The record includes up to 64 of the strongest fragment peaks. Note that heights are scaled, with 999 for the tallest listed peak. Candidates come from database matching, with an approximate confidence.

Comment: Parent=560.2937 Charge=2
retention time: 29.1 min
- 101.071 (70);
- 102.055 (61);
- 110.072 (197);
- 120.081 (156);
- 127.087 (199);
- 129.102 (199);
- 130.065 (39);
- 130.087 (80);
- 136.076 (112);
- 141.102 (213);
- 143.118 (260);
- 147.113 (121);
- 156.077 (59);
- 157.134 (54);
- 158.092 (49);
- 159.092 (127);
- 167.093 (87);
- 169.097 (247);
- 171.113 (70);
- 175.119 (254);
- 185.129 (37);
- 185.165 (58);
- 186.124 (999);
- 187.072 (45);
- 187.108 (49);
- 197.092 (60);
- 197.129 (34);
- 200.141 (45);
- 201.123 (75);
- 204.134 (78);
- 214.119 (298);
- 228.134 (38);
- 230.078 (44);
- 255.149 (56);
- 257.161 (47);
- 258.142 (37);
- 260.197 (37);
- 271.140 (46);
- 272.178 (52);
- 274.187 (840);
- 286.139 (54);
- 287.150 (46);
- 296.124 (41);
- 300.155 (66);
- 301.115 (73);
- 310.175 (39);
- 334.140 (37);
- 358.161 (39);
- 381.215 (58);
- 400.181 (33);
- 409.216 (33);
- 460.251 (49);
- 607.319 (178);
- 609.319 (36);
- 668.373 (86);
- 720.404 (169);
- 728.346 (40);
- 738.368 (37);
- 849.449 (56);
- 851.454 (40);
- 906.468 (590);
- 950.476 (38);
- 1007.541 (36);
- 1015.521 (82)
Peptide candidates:
1) NVGEIFADVR (confidence 0.99)
Modified residues: none | Mass error: +0.7 ppm | Backbone bonds with an ion: 7 of 9 | Residues whose order the peaks leave open: N1-V2, A7-D8
Peak annotations: {"immonium E": 102.06, "immonium F": 120.08, "y1-NH3": 158.09, "y1": 175.12, "a2": 186.12, "internal GE": 187.07, "b2-NH3": 197.09, "b2": 214.12, "y2-NH3": 257.16, "b3": 271.14, "y2": 274.19, "internal VGE": 286.14, "internal GEI": 300.16, "internal FAD": 334.14, "b4": 400.18, "y4": 460.25, "y5": 607.32, "y6": 720.40, "y7": 849.45, "y8": 906.47}
Likely co-fragmented peptide: IGVIEDIAYK (2+), giving y1 147.11, b2 171.11, y2 310.18, y3 381.22, y6 738.37, y7 851.45, y9 1007.54

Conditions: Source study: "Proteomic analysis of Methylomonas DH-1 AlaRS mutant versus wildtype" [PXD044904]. Source species: Methylomonas sp. Digestion: trypsin. Data were collected with HCD fragmentation on Q Exactive Plus.